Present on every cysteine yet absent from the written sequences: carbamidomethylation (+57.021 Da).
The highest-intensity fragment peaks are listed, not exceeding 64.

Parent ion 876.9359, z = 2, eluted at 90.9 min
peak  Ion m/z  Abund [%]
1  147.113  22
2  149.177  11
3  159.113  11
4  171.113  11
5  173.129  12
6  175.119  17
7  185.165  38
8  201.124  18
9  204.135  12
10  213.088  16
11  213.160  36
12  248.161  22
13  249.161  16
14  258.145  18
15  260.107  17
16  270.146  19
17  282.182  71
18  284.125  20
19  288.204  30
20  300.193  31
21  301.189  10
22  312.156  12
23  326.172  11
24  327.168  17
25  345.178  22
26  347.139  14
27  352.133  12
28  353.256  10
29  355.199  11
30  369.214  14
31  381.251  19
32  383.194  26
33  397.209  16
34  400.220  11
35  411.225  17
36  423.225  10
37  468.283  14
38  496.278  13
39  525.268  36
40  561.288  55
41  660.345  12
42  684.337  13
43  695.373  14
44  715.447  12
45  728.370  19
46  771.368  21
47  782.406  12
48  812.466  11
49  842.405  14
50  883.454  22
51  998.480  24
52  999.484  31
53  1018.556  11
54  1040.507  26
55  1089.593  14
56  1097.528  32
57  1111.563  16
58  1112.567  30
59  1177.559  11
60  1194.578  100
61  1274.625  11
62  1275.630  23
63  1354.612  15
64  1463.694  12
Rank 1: VLSVCPGPTASNFFEK
Chance of being right: 0.99
Competing matches: none close
Mods: only the fixed ones
Matched intensity: 41%
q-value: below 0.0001
Protein match: Oxidoreductase, short chain dehydrogenase/reductase family protein (HMPREF0397_1018, D5RCT3)
Residues: 174-189
Organism: Fusobacterium nucleatum
Order not shown by the fragments: V1-L2, P8-T9, N12-F13, F14-E15
Identified fragments: {"147.113": "y1", "185.165": "a2", "213.160": "b2", "258.145": "y2-H2O", "270.146": "int. PTA", "282.182": "b3-H2O", "300.193": "b3", "327.168": "int. GPTA", "347.139": "int. SVC", "381.251": "b4-H2O", "423.225": "y3", "684.337": "y5", "771.368": "y6", "842.405": "y7", "1040.507": "y9", "1097.528": "y10", "1177.559": "y11-NH3", "1194.578": "y11", "1354.612": "y12"}

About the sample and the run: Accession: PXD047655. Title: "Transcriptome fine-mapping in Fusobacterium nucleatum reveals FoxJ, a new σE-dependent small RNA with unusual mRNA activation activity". Species sampled: Fusobacterium nucleatum subsp. nucleatum ATCC 23726. Sample conditions: strain: ATCC 23726; material: cells; genome: NZ_CP028109.1. For digestion, trypsin was used. The spectra come from Orbitrap Fusion, and fragmentation was by HCD.